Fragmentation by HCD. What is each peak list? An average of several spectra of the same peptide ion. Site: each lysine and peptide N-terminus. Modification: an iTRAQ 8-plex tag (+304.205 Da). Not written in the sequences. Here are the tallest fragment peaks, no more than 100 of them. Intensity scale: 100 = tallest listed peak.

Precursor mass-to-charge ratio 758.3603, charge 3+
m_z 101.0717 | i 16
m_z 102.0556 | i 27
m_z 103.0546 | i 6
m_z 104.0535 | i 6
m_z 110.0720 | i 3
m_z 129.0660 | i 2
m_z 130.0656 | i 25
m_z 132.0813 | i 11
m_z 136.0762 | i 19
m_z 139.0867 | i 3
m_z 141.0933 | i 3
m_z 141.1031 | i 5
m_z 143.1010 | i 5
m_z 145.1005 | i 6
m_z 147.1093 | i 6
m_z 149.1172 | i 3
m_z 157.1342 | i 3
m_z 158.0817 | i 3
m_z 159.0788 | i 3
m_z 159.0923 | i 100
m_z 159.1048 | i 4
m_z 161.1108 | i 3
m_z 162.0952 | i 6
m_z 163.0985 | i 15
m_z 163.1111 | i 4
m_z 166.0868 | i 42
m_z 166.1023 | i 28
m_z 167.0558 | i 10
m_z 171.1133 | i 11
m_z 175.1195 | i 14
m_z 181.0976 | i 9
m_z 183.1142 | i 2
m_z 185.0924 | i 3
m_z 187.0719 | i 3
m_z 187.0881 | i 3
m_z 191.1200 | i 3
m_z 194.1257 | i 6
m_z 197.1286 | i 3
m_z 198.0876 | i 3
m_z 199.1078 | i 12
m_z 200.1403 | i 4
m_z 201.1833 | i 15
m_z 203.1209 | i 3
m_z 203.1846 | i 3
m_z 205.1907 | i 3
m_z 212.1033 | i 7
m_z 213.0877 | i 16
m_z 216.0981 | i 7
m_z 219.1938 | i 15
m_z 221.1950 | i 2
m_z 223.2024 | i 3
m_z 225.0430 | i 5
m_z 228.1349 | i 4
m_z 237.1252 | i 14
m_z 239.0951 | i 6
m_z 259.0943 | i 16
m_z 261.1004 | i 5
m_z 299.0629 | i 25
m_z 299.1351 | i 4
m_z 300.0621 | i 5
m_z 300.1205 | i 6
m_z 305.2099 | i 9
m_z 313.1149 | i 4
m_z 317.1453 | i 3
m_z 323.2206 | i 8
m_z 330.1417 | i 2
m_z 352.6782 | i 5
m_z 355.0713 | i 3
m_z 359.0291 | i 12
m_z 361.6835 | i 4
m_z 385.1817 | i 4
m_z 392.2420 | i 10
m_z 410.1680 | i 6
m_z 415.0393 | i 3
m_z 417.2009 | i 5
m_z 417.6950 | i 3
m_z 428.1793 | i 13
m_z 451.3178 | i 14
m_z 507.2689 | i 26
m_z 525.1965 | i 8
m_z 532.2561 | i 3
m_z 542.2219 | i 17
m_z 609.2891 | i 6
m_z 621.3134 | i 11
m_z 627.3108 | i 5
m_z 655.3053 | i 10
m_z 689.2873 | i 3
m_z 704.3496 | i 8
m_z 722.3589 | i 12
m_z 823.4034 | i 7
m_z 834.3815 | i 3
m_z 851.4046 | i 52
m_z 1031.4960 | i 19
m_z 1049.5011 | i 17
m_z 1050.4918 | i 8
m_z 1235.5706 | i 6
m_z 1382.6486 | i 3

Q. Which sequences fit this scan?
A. SN(deam)NTEPTWFPDSQNLAF [probable]

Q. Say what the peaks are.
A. 101.0717 is imm. Q, 102.0556 is imm. E, 159.0923 is imm. W, 166.0868 is y1, 237.1252 is y2, 300.1205 is internal PDS, 305.2099 is cleaved tag, 330.1417 is internal SQN, 385.1817 is internal PTW, 392.2420 is b1, 428.1793 is internal PDSQ, 507.2689 is b2, 532.2561 is internal PTWF, 542.2219 is internal PDSQN, 621.3134 is b3, 655.3053 is internal PDSQNL, 704.3496 is b4-H2O, 722.3589 is b4, 823.4034 is a5, 834.3815 is b5-NH3, 851.4046 is b5, 1031.4960 is b7-H2O, 1049.5011 is b7, 1050.4918 is b7 isotope, 1235.5706 is b8, 1382.6486 is b9

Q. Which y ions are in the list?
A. y1 and y2.

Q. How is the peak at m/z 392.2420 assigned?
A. m/z 392.2420 is identified as b1, representing the first residue (S), charge 1+.